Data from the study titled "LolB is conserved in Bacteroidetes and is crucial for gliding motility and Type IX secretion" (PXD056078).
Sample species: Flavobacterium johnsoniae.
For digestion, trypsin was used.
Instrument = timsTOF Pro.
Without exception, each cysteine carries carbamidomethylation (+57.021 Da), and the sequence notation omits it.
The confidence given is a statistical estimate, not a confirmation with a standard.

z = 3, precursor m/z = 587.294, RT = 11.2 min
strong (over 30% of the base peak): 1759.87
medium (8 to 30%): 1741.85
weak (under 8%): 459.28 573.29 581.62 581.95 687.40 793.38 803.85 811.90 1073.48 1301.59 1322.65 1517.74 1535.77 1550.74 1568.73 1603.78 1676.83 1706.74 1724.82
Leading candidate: HSNVSNRYDLDQRR
Assignment confidence: 90%
Mods: none | Matched intensity: 74% | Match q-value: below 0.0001 | Residues the ladder does not order: N3-V4, S5-D9, L10-D11, Q12-R13
Matched peaks: parent 1759.87, b9 1073.48, y13++ 811.90, y12 1535.77, b13++ 793.38, b11 1301.59, y10 1322.65, y12-H2O 1517.74, b13-NH3 1568.73, y5 687.40, y3 459.28, parent-NH3+++ 581.62